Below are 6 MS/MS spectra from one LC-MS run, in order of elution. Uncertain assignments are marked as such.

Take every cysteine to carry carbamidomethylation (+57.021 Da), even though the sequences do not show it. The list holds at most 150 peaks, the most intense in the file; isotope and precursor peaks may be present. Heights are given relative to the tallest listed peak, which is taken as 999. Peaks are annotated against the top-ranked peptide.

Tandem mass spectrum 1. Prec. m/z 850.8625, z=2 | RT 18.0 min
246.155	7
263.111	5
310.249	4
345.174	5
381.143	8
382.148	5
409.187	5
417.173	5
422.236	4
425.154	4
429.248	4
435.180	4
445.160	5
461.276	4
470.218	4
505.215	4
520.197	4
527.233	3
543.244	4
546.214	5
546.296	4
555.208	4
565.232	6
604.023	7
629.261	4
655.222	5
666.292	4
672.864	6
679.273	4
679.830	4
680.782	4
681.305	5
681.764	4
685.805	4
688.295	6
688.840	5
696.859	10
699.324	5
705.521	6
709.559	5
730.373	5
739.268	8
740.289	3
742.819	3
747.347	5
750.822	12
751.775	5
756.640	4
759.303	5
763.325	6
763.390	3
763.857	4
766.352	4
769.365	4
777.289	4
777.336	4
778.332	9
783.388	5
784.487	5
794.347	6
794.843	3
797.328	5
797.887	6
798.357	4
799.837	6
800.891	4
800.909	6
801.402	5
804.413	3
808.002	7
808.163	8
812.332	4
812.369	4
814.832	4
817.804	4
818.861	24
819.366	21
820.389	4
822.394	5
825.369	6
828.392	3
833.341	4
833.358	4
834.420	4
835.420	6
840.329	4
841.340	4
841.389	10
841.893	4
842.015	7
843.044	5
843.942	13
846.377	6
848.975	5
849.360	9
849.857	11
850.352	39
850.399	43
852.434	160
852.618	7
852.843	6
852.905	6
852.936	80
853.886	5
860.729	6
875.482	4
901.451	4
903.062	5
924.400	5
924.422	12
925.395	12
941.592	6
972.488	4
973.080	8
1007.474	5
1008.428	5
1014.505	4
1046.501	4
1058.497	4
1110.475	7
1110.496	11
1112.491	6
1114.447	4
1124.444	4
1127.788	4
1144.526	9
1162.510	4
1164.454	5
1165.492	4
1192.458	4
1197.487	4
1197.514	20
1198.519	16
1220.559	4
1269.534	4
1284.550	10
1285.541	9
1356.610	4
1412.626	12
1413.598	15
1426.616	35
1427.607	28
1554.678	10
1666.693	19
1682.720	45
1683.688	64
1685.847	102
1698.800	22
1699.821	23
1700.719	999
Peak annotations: 766.352 y6, 924.422 y8, 1110.496 y9, 1197.514 y10, 1284.550 y11, 1412.626 y12, 417.173 b4, 777.336 b7, 1164.454 b11, 1046.501 y9-CH4SO, 1220.559 y11-CH4SO, 759.303 b7-H2O, 1700.719 prec, 1198.519 y10 isotope
Suggested sequence: NSSQSSWGTNDDM(+15.99)KK (high)

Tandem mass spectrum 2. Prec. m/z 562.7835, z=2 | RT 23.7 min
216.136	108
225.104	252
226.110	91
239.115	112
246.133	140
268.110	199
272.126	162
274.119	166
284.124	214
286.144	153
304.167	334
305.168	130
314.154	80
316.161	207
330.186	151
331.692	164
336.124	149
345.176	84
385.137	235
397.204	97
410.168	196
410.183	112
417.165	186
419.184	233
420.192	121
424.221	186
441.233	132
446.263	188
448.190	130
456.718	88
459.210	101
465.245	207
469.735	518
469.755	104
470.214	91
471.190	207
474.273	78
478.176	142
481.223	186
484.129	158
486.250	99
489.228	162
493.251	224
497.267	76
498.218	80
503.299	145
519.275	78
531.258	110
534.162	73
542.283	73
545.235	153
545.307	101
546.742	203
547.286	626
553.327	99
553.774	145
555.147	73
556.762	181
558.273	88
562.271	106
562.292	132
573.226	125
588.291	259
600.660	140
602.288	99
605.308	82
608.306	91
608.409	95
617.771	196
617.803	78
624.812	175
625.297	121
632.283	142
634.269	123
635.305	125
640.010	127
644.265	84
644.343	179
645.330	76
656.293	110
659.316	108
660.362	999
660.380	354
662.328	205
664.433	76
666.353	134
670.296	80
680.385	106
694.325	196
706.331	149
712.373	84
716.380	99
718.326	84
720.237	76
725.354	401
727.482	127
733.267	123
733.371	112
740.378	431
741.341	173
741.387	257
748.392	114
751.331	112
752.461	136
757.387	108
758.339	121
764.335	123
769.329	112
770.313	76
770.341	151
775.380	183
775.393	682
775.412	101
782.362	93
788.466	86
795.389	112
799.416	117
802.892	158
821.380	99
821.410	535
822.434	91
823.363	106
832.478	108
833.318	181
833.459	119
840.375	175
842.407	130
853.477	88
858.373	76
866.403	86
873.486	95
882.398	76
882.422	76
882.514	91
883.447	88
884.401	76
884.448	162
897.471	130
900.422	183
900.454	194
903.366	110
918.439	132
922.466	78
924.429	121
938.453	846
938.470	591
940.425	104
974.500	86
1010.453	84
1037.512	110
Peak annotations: 304.167 y2, 419.184 y3, 547.286 y4, 660.362 y5, 775.393 y6, 938.453 y7, 469.735 y7^2+, 1037.512 y8, 519.275 y8^2+, 821.410 b7, 757.387 y6-H2O, 345.176 b6-NH3^2+, 553.774 prec-H2O^2+, 305.168 y2 isotope
Suggested sequence: SVYDLKDER (very high)

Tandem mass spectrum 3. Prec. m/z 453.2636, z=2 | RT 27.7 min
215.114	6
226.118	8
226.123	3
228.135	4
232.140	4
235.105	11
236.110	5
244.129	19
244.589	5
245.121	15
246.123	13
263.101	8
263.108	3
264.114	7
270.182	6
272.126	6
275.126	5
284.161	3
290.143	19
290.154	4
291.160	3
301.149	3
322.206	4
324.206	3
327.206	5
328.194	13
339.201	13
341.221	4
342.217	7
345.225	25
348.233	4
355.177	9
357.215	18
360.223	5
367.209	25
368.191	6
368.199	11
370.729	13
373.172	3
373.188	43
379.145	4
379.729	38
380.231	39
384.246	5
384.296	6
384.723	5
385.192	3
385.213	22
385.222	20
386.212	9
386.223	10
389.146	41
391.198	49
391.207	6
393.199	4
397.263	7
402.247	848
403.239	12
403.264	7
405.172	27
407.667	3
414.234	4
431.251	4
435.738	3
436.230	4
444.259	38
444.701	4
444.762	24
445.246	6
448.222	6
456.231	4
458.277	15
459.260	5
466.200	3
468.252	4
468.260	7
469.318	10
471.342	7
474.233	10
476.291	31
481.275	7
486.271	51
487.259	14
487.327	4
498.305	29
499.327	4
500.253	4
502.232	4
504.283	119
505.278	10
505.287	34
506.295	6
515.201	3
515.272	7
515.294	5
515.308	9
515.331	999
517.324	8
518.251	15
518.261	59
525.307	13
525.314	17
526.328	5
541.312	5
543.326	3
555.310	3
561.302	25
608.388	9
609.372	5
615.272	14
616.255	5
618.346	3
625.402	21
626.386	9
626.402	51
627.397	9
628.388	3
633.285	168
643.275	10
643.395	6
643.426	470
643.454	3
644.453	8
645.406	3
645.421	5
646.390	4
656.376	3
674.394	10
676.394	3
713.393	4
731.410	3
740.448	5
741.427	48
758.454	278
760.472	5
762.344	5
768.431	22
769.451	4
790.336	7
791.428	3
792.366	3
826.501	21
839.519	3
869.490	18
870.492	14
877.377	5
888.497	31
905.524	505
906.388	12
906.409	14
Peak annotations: 232.140 y2, 345.225 y3, 402.247 y4, 515.331 y5, 643.426 y6, 758.454 y7, 379.729 y7^2+, 263.101 b2, 391.198 b3, 504.283 b4, 561.302 b5, 674.394 b6, 731.410 b7, 215.114 y2-NH3, 385.222 y4-NH3, 498.305 y5-NH3, 626.402 y6-NH3, 740.448 y7-H2O, 741.427 y7-NH3, 370.729 y7-H2O^2+, 373.188 b3-H2O, 486.271 b4-H2O, 487.259 b4-NH3, 244.129 b4-NH3^2+, 656.376 b6-H2O, 713.393 b7-H2O, 235.105 a2, 476.291 a4, 646.390 a6, 444.259 prec-H2O^2+, 905.524 prec, 228.135 GLG internal, 341.221 LGLG internal, 357.215 DKL internal, 414.234 DKLG internal, 386.223 y4-NH3 isotope, 444.762 prec-H2O^2+ isotope, 505.287 b4 isotope, 506.295 b4 2nd isotope
Suggested sequence: FDKLGLGR (very high)

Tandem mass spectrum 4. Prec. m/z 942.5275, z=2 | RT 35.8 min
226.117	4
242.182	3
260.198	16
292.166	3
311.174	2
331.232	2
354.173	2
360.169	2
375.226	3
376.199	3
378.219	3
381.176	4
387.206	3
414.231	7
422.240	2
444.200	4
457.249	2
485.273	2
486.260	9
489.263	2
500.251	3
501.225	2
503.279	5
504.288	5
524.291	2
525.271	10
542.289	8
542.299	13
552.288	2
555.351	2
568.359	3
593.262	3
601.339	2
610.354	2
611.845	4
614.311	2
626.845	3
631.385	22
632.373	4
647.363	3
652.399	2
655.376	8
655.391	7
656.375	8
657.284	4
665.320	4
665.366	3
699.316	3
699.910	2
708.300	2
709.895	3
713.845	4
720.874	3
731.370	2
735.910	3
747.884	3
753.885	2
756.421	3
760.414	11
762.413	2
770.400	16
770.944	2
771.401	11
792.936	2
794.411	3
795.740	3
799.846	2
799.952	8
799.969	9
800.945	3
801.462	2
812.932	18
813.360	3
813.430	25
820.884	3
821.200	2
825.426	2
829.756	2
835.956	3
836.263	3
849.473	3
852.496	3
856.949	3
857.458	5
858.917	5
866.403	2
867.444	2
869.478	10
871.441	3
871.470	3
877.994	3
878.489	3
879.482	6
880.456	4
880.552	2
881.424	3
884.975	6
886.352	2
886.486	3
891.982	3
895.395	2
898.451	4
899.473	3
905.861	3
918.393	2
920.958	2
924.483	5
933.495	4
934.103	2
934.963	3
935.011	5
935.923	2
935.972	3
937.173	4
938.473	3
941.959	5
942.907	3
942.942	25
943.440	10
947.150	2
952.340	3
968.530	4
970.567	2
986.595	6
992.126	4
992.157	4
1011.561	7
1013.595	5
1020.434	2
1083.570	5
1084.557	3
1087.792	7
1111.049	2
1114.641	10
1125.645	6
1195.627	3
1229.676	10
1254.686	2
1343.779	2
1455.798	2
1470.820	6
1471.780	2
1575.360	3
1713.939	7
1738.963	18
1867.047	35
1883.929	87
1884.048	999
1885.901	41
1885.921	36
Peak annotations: 260.198 y2, 375.226 y3, 503.279 y4, 631.385 y5, 760.414 y6, 986.595 y8, 1114.641 y9, 1229.676 y10, 1470.820 y12, 735.910 y12^2+, 799.969 y13^2+, 1713.939 y14, 857.458 y14^2+, 414.231 b4, 542.299 b5, 655.376 b6, 770.400 b7, 898.451 b8, 1011.561 b9, 812.932 b14^2+, 869.478 b15^2+, 485.273 y4-H2O, 486.260 y4-NH3, 524.291 b5-H2O, 525.271 b5-NH3, 880.456 b8-H2O, 881.424 b8-NH3, 1884.048 prec, 771.401 b7 isotope, 813.430 b14^2+ isotope
Suggested sequence: LGDKQIDQLIEKQDIK (moderate); LGDKQLDQLIEKQDIK (very low)

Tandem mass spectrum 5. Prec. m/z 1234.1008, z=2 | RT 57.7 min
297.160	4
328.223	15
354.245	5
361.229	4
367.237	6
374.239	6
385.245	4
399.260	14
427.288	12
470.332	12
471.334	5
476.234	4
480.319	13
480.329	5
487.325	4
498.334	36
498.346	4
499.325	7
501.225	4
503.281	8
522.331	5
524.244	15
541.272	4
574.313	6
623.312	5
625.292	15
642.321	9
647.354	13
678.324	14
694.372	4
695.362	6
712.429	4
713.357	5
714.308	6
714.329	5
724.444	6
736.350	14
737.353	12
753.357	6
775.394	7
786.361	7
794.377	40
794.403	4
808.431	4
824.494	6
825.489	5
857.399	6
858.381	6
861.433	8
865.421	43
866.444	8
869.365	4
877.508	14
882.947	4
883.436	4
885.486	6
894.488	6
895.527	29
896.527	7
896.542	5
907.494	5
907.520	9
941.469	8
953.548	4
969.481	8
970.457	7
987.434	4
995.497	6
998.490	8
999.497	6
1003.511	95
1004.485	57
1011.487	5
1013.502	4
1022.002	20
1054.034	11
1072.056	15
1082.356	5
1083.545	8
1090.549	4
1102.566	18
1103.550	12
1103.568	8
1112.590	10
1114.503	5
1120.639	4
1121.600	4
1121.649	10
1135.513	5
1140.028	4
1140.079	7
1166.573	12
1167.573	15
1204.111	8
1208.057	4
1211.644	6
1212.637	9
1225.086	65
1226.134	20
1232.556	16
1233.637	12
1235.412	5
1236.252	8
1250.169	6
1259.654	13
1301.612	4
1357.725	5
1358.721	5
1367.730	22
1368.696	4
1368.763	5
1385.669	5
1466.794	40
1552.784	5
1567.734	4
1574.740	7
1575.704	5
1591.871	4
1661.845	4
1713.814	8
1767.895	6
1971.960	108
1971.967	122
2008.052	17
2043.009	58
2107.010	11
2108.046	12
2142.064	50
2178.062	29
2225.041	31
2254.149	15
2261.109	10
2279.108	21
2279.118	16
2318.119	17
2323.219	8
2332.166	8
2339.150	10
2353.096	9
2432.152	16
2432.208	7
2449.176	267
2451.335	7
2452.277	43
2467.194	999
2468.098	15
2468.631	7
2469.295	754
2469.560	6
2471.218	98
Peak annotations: 623.312 y5, 794.377 y7, 865.421 y8, 1166.573 y11, 2339.150 y24, 541.272 b6, 642.321 b7, 713.357 b8, 1083.545 b12, 1301.612 b14, 2107.010 b22, 1567.734 y15-NH3, 524.244 b6-NH3, 625.292 b7-NH3, 695.362 b8-H2O, 753.357 b9-NH3, 866.444 b10-NH3, 995.497 b11-NH3, 1713.814 b19-NH3, 1225.086 prec-H2O^2+, 2467.194 prec, 1167.573 y11 isotope
Suggested sequence: QLGGNATAGLEASMSTLAGNFDSVR (low)

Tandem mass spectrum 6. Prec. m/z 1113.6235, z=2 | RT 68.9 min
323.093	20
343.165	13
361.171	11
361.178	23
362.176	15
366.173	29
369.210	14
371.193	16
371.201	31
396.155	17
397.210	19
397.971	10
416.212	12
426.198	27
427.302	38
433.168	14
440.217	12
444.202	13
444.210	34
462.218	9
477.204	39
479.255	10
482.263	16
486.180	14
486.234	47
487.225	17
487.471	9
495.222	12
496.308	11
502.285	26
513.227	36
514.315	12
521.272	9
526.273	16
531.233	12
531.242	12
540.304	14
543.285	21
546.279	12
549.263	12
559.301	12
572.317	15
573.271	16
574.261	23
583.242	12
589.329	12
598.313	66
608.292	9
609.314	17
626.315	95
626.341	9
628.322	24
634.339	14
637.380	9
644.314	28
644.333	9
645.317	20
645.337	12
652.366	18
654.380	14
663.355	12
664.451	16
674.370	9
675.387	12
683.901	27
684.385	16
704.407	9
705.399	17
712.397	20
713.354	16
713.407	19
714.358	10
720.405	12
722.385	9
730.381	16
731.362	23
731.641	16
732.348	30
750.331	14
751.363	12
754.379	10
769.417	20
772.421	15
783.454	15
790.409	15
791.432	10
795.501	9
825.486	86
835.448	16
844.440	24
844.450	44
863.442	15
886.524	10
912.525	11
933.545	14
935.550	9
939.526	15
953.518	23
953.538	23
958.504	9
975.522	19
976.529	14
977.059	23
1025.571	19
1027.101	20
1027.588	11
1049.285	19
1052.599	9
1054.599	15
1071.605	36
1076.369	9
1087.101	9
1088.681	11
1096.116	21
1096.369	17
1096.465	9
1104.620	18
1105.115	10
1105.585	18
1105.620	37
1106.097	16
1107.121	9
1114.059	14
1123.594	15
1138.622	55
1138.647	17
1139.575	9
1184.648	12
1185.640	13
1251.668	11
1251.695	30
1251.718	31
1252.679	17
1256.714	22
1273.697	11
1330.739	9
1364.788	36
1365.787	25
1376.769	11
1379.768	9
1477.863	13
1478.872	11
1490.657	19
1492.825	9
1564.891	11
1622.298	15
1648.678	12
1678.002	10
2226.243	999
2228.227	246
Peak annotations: 371.201 y3, 486.234 y4, 712.397 y6, 825.486 y7, 953.538 y8, 1138.622 y10, 1251.695 y11, 1364.788 y12, 1477.863 y13, 1564.891 y14, 1678.002 y15, 933.545 y17^2+, 977.059 y18^2+, 361.178 b4, 462.218 b5, 975.522 b10, 1273.697 b13, 343.165 b4-H2O, 444.210 b5-H2O, 531.242 b6-H2O, 644.314 b7-H2O, 731.362 b8-H2O, 844.440 b9-H2O, 1184.648 b12-H2O, 1185.640 b12-NH3, 1104.620 prec-H2O^2+, 2226.243 prec, 645.317 b7-H2O isotope, 976.529 b10 isotope, 1105.115 prec-H2O^2+ isotope, 1365.787 y12 isotope, 1478.872 y13 isotope
Suggested sequence: SSVSTSISLLLNAQLIIDHSK (very high)

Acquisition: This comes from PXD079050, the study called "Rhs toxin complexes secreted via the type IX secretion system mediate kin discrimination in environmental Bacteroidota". Species: Chryseobacterium nematophagum. Sample conditions: material: culture supernatant (secreted proteins); genotype: wild type; time: overnight culture; extract: TCA precipitation. Proteolysis: trypsin. Measured on timsTOF HT.